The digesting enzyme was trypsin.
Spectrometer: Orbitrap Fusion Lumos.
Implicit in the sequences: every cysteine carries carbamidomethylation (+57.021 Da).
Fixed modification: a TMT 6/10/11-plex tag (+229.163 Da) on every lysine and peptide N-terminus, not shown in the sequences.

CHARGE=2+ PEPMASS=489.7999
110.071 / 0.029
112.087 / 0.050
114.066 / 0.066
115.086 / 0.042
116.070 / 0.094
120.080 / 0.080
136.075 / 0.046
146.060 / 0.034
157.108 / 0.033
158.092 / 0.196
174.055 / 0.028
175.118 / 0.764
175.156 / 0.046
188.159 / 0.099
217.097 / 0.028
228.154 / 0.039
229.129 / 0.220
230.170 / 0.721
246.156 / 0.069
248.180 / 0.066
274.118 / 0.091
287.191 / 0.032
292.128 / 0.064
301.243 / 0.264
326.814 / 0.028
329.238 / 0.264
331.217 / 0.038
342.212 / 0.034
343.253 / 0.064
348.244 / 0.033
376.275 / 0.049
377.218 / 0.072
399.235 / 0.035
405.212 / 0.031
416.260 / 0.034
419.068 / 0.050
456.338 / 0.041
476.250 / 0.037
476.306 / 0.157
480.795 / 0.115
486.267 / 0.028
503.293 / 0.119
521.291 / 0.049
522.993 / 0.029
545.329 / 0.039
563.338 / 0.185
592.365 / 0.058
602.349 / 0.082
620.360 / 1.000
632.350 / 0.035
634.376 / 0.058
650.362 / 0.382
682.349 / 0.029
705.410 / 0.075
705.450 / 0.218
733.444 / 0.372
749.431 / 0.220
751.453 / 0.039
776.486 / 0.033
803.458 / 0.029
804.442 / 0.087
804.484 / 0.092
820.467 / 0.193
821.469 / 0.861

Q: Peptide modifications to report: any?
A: No.

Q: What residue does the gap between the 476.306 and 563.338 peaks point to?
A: gap=87.032; residue=serine (S); residue mass=87.032

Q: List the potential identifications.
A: VFSGIAR - confident, 99%

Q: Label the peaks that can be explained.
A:
620.360,b4
175.118,y1
230.170,whole tag
650.362,y6
733.444,b5
301.243,a1
329.238,b1
229.129,y2-NH3
705.450,a5
158.092,y1-NH3
563.338,b3
476.306,b2
503.293,y5
480.795,precursor-H2O(2+)
804.484,b6
274.118,int. FSG-H2O
602.349,b4-H2O
120.080,imm. F
246.156,y2
292.128,int. FSG
592.365,a4
112.087,imm. R-NH3
545.329,b3-H2O
399.235,y4-NH3
632.350,y6-H2O
342.212,y3-NH3
416.260,y4
776.486,a6
157.108,y1-H2O
405.212,int. FSGI
486.267,y5-NH3

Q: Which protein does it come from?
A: Elongation factor-like GTPase 1 (Efl1, Q8C0D5), residues 511 to 517.

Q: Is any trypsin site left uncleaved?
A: Zero.

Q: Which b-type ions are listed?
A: b1, b2, b3, b4, b5 and b6.

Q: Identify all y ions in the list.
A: y1, y2, y4, y5 and y6.